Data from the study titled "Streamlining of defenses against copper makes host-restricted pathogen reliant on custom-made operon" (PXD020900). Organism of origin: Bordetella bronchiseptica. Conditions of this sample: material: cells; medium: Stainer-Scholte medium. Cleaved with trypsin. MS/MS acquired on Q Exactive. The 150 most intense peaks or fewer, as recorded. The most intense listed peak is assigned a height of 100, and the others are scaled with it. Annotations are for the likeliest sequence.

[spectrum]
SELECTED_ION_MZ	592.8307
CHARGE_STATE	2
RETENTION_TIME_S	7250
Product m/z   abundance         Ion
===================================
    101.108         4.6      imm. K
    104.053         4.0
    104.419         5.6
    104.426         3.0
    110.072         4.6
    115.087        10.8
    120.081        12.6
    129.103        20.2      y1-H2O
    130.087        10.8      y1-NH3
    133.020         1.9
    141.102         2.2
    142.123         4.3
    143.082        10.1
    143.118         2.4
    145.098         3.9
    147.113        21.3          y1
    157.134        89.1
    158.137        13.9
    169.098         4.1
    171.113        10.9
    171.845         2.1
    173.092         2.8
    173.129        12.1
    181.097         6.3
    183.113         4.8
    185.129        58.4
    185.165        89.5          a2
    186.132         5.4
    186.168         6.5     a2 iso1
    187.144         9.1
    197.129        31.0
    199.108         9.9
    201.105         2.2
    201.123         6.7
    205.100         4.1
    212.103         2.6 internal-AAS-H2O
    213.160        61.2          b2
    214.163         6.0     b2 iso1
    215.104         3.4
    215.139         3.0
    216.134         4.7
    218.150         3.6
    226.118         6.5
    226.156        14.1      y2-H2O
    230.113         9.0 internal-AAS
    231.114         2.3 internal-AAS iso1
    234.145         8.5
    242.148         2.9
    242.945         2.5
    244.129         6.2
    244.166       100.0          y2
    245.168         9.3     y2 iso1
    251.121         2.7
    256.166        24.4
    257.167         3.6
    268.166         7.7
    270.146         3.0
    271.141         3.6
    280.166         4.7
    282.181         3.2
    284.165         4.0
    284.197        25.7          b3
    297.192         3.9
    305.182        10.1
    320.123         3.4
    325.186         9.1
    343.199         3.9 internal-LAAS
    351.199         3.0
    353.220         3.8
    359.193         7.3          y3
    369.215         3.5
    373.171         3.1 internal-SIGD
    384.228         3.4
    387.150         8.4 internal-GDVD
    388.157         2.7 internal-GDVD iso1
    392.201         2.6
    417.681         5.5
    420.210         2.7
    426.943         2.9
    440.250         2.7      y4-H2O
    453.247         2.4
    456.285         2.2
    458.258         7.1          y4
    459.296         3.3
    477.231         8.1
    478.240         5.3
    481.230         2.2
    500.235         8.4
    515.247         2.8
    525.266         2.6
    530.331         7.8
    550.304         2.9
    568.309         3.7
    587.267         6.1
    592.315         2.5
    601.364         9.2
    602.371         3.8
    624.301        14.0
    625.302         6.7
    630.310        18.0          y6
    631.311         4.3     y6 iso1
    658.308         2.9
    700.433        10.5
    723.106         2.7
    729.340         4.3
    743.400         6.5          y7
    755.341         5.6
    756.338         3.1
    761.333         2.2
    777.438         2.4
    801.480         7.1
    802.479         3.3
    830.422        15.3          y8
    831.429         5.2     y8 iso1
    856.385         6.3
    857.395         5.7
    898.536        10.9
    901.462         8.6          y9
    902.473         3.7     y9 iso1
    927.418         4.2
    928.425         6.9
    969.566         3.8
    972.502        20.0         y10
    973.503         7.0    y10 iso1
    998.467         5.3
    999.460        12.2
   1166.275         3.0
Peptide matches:
* VLAASIGDVDPK, confident
Elemental formula: C52H89N13O18
Monoisotopic mass: 1183.6449 Da
Precursor error: +1.7 ppm
Explained intensity: 42%
Species: Bordetella bronchiseptica
Order not fixed by the main ion series: V1-L2, G7-D8
Further peaks fit a co-eluting peptide: AIAATMFGDASK, charge 2, m/z 591.80; its peaks: b2 185.129 | y2 234.145 | b3 256.166 | y3 305.182 | y4 420.210 | y5 477.231 | y6 624.301 | y7 755.341 | y8 856.385 | y9 927.418 | y10 998.467